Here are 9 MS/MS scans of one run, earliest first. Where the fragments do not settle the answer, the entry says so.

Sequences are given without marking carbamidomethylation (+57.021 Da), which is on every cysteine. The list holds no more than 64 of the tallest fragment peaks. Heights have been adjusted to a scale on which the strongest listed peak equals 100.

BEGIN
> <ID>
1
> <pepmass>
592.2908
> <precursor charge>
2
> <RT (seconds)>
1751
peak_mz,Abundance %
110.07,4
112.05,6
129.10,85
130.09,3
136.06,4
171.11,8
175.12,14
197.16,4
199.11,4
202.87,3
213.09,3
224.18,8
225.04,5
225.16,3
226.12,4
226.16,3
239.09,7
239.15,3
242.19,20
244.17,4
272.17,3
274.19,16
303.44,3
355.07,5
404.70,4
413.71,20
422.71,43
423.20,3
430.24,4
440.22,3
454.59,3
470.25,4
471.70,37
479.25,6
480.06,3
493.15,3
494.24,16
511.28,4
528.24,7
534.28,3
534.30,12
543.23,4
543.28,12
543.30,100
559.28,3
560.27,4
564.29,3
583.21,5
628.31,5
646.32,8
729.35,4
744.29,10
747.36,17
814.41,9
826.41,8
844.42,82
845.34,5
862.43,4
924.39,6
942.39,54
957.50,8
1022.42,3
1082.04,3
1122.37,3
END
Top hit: KLPTSESS[Phospho]VR (prob. 60%); else KLPTSES[Phospho]SVR (prob. 30%); else KLPTS[Phospho]ESSVR (prob. 10%)
Measured neutral mass: 1182.567 Da
Fragment assignments for the leading candidate: [(175.12, "y1"), (274.19, "y2"), (744.29, "y6"), (845.34, "y7"), (942.39, "y8"), (471.70, "y8²⁺"), (528.24, "y9²⁺"), (242.19, "b2"), (430.24, "y4-H3PO4"), (559.28, "y5-H3PO4"), (646.32, "y6-H3PO4"), (747.36, "y7-H3PO4"), (844.42, "y8-H3PO4"), (924.39, "y8-H2O"), (422.71, "y8-H3PO4²⁺"), (957.50, "y9-H3PO4"), (479.25, "y9-H3PO4²⁺"), (224.18, "b2-H2O"), (225.16, "b2-NH3"), (543.30, "p-H3PO4²⁺"), (171.11, "int PT-CO"), (199.11, "int PT")]

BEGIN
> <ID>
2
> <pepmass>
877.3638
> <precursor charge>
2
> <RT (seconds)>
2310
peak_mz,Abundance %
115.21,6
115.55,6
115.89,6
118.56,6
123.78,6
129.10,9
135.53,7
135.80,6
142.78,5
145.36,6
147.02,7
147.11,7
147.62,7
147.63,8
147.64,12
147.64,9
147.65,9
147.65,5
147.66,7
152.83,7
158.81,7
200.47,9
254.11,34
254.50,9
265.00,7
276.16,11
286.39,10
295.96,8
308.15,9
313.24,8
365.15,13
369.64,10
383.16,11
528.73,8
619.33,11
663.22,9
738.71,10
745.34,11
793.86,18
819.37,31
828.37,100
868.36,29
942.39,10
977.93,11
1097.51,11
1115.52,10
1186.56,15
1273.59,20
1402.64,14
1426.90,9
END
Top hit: S[Phospho]PSESAEETHTLEEK (prob. 99%)
Molecular formula: C68H109N18O34P; Monoisotopic mass: 1752.7091 Da; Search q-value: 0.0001; From protein: Ran-binding protein 3 (Ranbp3, Q9CT10); Measured neutral mass: 1752.713 Da
Fragment assignments: [(147.11, "y1"), (276.16, "y2"), (619.33, "y5"), (1115.52, "y9"), (1186.56, "y10"), (1273.59, "y11"), (1402.64, "y12"), (745.34, "y13²⁺"), (793.86, "y14²⁺"), (129.10, "y1-H2O"), (1097.51, "y9-H2O"), (254.11, "b3-H3PO4"), (383.16, "b4-H3PO4"), (828.37, "p-H3PO4²⁺"), (868.36, "p-H2O²⁺")]

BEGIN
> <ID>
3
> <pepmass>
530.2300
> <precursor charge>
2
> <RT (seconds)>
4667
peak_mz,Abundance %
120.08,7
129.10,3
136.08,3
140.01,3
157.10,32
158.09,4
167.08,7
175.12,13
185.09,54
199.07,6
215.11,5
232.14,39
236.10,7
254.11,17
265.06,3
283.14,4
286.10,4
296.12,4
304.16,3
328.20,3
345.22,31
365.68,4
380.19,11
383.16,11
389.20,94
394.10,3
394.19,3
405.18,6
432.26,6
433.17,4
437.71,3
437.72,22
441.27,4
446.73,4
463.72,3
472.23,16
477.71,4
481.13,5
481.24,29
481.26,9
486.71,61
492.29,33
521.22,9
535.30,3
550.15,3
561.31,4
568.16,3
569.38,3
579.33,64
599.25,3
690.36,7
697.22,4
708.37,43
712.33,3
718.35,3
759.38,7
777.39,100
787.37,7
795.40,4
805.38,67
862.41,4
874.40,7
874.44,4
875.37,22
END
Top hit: SPS[Phospho]ESFIGR (prob. 99%)
Molecular formula: C42H67N12O18P; Monoisotopic mass: 1058.4434 Da; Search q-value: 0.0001; From protein: Serine/threonine-protein kinase D1 (Prkd1, Q62101); Measured neutral mass: 1058.445 Da
Fragment assignments: [(175.12, "y1"), (232.14, "y2"), (345.22, "y3"), (492.29, "y4"), (579.33, "y5"), (708.37, "y6"), (875.37, "y7"), (486.71, "y8²⁺"), (185.09, "b2"), (481.13, "b4"), (568.16, "b5"), (158.09, "y1-NH3"), (215.11, "y2-NH3"), (328.20, "y3-NH3"), (561.31, "y5-H2O"), (690.36, "y6-H2O"), (777.39, "y7-H3PO4"), (389.20, "y7-H3PO4²⁺"), (874.44, "y8-H3PO4"), (437.72, "y8-H3PO4²⁺"), (477.71, "y8-H2O²⁺"), (167.08, "b2-H2O"), (254.11, "b3-H3PO4"), (383.16, "b4-H3PO4"), (550.15, "b5-H2O"), (697.22, "b6-H2O"), (157.10, "a2"), (481.24, "p-H3PO4²⁺"), (521.22, "p-H2O²⁺"), (265.06, "int PS[Phospho]"), (394.10, "int PS[Phospho]E"), (120.08, "immonium F")]

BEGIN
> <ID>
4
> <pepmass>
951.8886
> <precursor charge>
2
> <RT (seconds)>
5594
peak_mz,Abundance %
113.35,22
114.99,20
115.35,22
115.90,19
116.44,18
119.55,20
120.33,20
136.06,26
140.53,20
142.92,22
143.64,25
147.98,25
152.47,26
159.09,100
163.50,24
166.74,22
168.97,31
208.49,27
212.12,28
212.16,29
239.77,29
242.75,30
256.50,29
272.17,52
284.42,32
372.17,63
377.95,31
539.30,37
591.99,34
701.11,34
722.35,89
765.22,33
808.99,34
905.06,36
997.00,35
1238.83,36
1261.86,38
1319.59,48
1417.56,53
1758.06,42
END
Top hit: NAWNPSGEGTS[Phospho]PGETYR (prob. 45%); else NAWNPSGEGT[Phospho]SPGETYR (prob. 10%)
Measured neutral mass: 1901.763 Da
Fragment assignments for the leading candidate: [(722.35, "y6"), (1417.56, "y13"), (372.17, "b3"), (1319.59, "y13-H3PO4"), (159.09, "immonium W")]

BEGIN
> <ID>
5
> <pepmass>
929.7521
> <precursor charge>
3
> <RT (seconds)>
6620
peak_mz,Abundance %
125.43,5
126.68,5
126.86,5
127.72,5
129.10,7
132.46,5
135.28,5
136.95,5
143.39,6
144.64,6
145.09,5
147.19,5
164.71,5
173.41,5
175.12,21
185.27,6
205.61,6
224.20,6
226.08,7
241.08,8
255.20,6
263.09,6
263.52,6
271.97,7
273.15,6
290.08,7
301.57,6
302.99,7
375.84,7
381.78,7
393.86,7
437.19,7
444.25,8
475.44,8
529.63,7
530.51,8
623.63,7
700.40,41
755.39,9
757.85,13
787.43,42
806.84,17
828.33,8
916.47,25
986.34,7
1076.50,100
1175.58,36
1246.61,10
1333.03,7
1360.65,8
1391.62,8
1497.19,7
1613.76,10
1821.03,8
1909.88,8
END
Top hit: SVKEDTLS[Phospho]TGAEENAVCESPVETVR (prob. 35%); else SVKEDT[Phospho]LSTGAEENAVCESPVETVR (prob. 25%); else S[Phospho]VKEDTLSTGAEENAVCESPVETVR (prob. 15%); else SVKEDTLST[Phospho]GAEENAVCESPVETVR (prob. 10%)
From protein: Breast carcinoma-amplified sequence 1 homolog (Bcas1, Q80YN3); Measured neutral mass: 2786.234 Da
Fragment assignments for the leading candidate: [(175.12, "y1"), (700.40, "y6"), (787.43, "y7"), (916.47, "y8"), (1076.50, "y9"), (1175.58, "y10"), (1246.61, "y11"), (1360.65, "y12"), (444.25, "b4"), (806.84, "b15²⁺"), (755.39, "b7-H2O"), (757.85, "b15-H3PO4²⁺"), (1613.76, "b16-H3PO4"), (290.08, "int CE")]

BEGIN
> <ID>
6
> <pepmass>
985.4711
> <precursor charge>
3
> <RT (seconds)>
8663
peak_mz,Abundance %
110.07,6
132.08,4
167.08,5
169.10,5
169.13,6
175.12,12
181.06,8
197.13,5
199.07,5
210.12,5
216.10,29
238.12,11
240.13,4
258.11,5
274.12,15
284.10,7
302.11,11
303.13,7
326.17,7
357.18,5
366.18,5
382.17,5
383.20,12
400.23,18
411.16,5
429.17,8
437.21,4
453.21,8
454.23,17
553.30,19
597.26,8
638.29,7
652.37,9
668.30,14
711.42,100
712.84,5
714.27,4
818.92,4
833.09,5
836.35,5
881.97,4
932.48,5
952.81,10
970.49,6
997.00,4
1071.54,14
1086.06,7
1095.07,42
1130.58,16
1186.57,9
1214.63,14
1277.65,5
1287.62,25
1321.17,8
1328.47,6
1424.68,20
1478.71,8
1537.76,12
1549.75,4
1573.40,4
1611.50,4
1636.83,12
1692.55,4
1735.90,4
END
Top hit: SQSGS[Phospho]PAAPVEQVVIHTDTSGDPTLPQR (prob. 98%)
Molecular formula: C121H197N36O48P; Monoisotopic mass: 2953.3819 Da; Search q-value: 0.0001; From protein: Mediator of DNA damage checkpoint protein 1 (Mdc1, Q5PSV9); Measured neutral mass: 2953.391 Da
Fragment assignments: [(175.12, "y1"), (400.23, "y3"), (711.42, "y6"), (970.49, "y9"), (1071.54, "y10"), (1186.57, "y11"), (1287.62, "y12"), (1424.68, "y13"), (712.84, "y13²⁺"), (1537.76, "y14"), (1636.83, "y15"), (818.92, "y15²⁺"), (1735.90, "y16"), (932.48, "y17²⁺"), (997.00, "y18²⁺"), (1095.07, "y20²⁺"), (1130.58, "y21²⁺"), (1214.63, "y23²⁺"), (216.10, "b2"), (303.13, "b3"), (383.20, "y3-NH3"), (1086.06, "y20-H2O²⁺"), (1321.17, "y26-H3PO4²⁺"), (199.07, "b2-NH3"), (429.17, "b5-H3PO4"), (597.26, "b7-H3PO4"), (668.30, "b8-H3PO4"), (952.81, "p-H3PO4³⁺"), (169.10, "int PA"), (169.13, "int PV-CO"), (197.13, "int PV"), (240.13, "int PAA"), (258.11, "int EQ"), (326.17, "int PVE"), (357.18, "int VEQ"), (454.23, "int PVEQ"), (553.30, "int PVEQV"), (652.37, "int PVEQVV"), (110.07, "immonium H")]

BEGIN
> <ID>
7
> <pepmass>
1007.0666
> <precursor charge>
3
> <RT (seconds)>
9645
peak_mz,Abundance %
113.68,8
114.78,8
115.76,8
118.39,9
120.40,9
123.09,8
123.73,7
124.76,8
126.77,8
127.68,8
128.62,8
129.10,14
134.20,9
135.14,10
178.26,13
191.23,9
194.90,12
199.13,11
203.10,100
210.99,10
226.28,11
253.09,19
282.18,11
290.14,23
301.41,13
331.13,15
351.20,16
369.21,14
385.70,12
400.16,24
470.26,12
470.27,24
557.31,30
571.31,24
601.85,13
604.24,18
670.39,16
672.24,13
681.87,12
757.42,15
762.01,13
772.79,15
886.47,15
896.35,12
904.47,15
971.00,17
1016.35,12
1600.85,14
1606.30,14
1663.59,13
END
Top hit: DHFPIEEAEEEDTS[Phospho]S[Phospho]QEESISPTPR (prob. 45%); else DHFPIEEAEEEDT[Phospho]SS[Phospho]QEESISPTPR (prob. 25%); else DHFPIEEAEEEDT[Phospho]S[Phospho]SQEESISPTPR (prob. 20%)
From protein: Protein TANC1 (Tanc1, Q0VGY8); Measured neutral mass: 3018.178 Da
Fragment assignments for the leading candidate: [(470.27, "y4"), (557.31, "y5"), (670.39, "y6"), (757.42, "y7"), (886.47, "y8"), (253.09, "b2"), (400.16, "b3")]

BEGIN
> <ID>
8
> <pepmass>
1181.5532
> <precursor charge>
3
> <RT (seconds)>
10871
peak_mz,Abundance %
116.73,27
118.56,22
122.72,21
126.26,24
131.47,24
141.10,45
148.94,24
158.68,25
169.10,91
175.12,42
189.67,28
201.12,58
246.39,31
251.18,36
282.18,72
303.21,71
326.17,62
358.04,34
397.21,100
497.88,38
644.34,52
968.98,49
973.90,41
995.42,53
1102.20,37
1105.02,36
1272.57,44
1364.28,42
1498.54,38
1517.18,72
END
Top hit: DLPAIPGVTSPTSDEPPMQASQSQLPSS[Phospho]PEDKR (prob. 80%); else DLPAIPGVTSPTSDEPPMQASQSQLPS[Phospho]SPEDKR (prob. 10%)
From protein: Eukaryotic translation initiation factor 4E-binding protein 1 (Eif4ebp1, Q60876); Measured neutral mass: 3541.638 Da
Fragment assignments for the leading candidate: [(175.12, "y1"), (303.21, "y2"), (644.34, "y5"), (995.42, "y8"), (1517.18, "y28²⁺"), (326.17, "b3"), (397.21, "b4"), (1105.02, "y20-H3PO4²⁺"), (201.12, "a2"), (141.10, "int PA-CO"), (169.10, "int PA"), (282.18, "int LPA")]

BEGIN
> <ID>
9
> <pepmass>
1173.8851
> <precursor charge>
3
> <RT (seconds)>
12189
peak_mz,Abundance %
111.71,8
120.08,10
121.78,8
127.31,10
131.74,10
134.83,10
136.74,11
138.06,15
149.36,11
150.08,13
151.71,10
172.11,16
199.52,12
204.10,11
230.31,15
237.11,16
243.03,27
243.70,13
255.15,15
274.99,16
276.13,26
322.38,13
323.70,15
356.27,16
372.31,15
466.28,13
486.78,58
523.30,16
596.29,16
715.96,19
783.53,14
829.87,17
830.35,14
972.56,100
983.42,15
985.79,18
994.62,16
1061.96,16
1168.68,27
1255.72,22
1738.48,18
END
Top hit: S[Phospho]SFQITSVTTDYEGPGSPGASDSPVPPALAGPPPR (prob. 20%); else SS[Phospho]FQITSVTTDYEGPGSPGASDSPVPPALAGPPPR (prob. 10%); else SSFQITSVTTDYEGPGS[Phospho]PGASDSPVPPALAGPPPR (prob. 5%); else SSFQITSVTTDY[Phospho]EGPGSPGASDSPVPPALAGPPPR (prob. 5%)
Measured neutral mass: 3518.633 Da
Fragment assignments for the leading candidate: [(466.28, "y4"), (523.30, "y5"), (972.56, "y10"), (486.78, "y10²⁺"), (1168.68, "y12"), (1255.72, "y13"), (255.15, "y2-NH3"), (120.08, "immonium F")]

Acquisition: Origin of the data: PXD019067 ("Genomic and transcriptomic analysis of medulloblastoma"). The biological material was derived from Mus musculus. The study asks how loss of the nuclear-envelope phosphatase CTDNEP1 drives MYC-amplified medulloblastoma. Label-free phosphoproteomics compared primary cerebellar neural progenitor cells from Ctdnep1 conditional knockout mice with control mice to find candidate CTDNEP1 substrates. Experimental condition: material: cerebellar neural progenitor cells (primary culture); extract: phosphopeptides. Peptides were produced with trypsin as the protease. Acquisition was done on LTQ Orbitrap Elite.